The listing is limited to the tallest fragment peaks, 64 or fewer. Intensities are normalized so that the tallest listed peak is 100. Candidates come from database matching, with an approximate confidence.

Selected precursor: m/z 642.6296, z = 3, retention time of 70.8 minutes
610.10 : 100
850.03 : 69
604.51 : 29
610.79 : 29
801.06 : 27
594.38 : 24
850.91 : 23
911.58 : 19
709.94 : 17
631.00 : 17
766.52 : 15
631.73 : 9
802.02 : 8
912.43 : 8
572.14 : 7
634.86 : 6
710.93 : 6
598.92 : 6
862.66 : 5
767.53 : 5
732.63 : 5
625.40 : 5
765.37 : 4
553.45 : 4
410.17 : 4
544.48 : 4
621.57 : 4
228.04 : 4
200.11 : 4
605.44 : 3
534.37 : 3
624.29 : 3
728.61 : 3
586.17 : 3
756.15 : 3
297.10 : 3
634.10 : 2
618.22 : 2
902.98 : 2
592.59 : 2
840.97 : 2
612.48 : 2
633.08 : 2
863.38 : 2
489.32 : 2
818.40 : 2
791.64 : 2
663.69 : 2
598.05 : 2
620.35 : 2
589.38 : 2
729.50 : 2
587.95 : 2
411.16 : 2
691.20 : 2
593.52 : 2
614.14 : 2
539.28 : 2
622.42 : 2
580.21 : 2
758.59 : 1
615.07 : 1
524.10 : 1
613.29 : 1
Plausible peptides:
* NLS(ph)LEAIQLC(cam)DRDGNK (0.99)
Mods: phosphorylation on S3 and carbamidomethylation on C10; Monoisotopic mass: 1924.8714 Da; Precursor error: -2.3 ppm; Matched intensity: 28%; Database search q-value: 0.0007; Organism: Mus musculus; Order not shown by the fragments: N1-L2, E5-I7, L9-K16
Assignments: y8 2+ (489.32); y9 2+ (553.45); y12 2+ (709.94); y13 2+ (766.52); y14 2+ (850.03); b2 (228.04); y14-H3PO4 2+ (801.06); b3-H3PO4 (297.10); b4-H3PO4 (410.17); b13-H3PO4 2+ (756.15); a2 (200.11)

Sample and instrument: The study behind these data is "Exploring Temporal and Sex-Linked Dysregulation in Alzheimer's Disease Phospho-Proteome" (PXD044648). Material from Mus musculus was analysed. The sample: material: hippocampus; time: 9 months of age; extract: TiO2-enriched phosphopeptides. Proteins were proteolysed with trypsin. MS/MS on LTQ Orbitrap Elite, fragmentation by CID. Fragment masses are of low resolution, good to about 0.5 m/z.